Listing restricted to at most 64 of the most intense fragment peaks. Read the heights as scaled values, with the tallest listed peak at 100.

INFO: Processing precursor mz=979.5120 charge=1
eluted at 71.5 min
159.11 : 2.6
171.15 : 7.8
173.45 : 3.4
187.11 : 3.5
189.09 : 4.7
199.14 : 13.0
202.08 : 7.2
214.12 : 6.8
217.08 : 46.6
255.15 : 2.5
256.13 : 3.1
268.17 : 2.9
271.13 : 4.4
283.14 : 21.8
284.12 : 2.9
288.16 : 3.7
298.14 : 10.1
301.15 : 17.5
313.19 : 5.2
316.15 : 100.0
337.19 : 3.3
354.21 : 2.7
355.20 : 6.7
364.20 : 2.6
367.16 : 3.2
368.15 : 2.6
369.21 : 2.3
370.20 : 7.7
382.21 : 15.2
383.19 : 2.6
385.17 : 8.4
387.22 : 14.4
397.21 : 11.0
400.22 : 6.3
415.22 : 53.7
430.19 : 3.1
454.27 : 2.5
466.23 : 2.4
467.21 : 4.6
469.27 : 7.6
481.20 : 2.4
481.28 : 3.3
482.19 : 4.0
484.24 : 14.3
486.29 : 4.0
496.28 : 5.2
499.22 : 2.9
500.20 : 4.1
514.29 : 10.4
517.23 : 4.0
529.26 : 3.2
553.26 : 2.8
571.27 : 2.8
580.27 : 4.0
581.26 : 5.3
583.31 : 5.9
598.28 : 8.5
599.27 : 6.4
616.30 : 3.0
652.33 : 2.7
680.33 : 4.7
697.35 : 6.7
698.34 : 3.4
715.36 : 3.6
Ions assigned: SV-CO internal = 159.11, VV-CO internal = 171.15, SV internal = 187.11, a2 = 189.09, VV internal = 199.14, NS internal = 202.08, VN internal = 214.12, b2 = 217.08, VNS-H2O internal = 283.14, a3 = 288.16, VNS internal = 301.15, VVN internal = 313.19, b3 = 316.15, a4 = 387.22, b4-H2O = 397.21, VVNS internal = 400.22, b4 = 415.22, y4 = 466.23, a5 = 486.29, b5-H2O = 496.28, b5 = 514.29, b7-H2O = 697.35, b7-NH3 = 698.34, b7 = 715.36
Sequence: SEVVVNSVF
Confidence: 99%
Molecular formula: C44H70N10O15 | Theoretical neutral mass: 978.5022 Da | Matched intensity: 66% | Bond coverage: 5 of 8 | Precursor neutral mass: 978.505 Da | Stretches of unproven order: S1-E2, N6-S7, V8-F9

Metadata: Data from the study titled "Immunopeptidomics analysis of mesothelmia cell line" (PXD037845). Taxonomy: Homo sapiens. No protease was added before measurement. The mass spectrometer used for acquisition was Orbitrap Fusion.